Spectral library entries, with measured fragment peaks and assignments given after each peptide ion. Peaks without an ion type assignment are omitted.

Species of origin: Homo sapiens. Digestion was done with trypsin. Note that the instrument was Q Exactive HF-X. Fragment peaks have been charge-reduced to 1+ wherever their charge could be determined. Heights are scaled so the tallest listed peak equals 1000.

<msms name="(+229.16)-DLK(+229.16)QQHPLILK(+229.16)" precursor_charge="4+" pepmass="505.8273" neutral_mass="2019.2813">
<MZ>230.171 110.071 1071.659 376.277 1180.724 489.361 1208.719 1043.664 602.446 943.600 815.541 101.071 915.605 715.530 345.198 812.583</MZ>
<rel_int>1000 803 698 499 450 370 369 327 301 301 173 134 115 91 83 74</rel_int>
<assignment>"cleaved tag" "immonium H" "b5" "y1" "a6" "y2" "b6" "a5" "y3" "b4" "b3" "immonium Q" "a4" "y4" "b1" "y5"</assignment>
</msms>
Assignment confidence: confident

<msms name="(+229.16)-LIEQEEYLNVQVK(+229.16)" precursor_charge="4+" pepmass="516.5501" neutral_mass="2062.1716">
<MZ>376.277 475.346 585.380 136.076 456.340 230.171 343.255 102.055 603.405 971.528 713.442 101.071 842.484 228.135 241.083 315.260 1134.592 259.093 249.161 702.473 585.395 265.119 557.387 428.345 277.156 816.517 685.447 391.199 293.114 954.504 200.140</MZ>
<rel_int>1000 681 662 613 576 565 551 331 309 268 229 179 177 158 153 128 94 93 89 79 72 70 69 59 59 57 54 49 44 41 34</rel_int>
<assignment>"y1" "y2" "b3" "immonium Y" "b2" "cleaved tag" "b1" "immonium E" "y3" "b6" "b4" "immonium Q" "b5" "internal LN" "internal EE-H2O" "a1" "b7" "internal EE" "internal YL-CO" "y4" "y3-H2O" "internal EY-CO" "a3" "a2" "internal YL" "y5" "y4-NH3" "internal YLN" "internal EY" "b6-NH3" "internal LN-CO"</assignment>
</msms>
Assignment confidence: confident